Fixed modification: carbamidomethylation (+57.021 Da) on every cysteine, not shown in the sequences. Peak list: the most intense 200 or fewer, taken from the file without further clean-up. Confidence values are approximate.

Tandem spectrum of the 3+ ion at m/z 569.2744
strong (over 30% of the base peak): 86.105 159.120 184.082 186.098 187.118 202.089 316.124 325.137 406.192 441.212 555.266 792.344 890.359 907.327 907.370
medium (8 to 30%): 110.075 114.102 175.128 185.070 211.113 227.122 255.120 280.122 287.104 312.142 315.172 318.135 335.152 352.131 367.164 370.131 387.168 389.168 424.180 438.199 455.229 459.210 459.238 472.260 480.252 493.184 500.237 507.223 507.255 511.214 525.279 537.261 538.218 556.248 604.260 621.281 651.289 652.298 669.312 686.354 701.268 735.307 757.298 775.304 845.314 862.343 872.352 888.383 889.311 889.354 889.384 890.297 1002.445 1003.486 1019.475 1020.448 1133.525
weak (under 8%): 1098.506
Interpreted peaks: y2 +CR 335.15, y3 +A 406.19, y5 +NT 621.28, y6 +N 735.31, y7 +G 792.34, y8 +N[Deamidated] 907.37, y9 +I 1020.45, y10 +I 1133.53, b7 686.35, y3-NH3 389.17, y5-NH3 604.26, y7-NH3 775.30, y8-H2O 889.35, y8-NH3 890.36, y9-H2O 1002.45, b5-H2O 441.21, b6-NH3 556.25, b7-NH3 669.31, NSN internal 316.12
Candidates, best first:
1) SVANSNIIN[Deamidated]GNNTACR (confidence 99%)
PTMs: deamidation on N9 | Calculated monoisotopic mass: 1704.7849 Da | Cleavages seen: 8 of 15 | Neutral mass: 1704.801 Da | Order taken from the database: S1-N6, N12-T13, C15-R16

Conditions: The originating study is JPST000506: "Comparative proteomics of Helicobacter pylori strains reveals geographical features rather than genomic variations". Conditions of this sample: organism: Helicobacter pylori. Proteolysis was carried out with trypsin.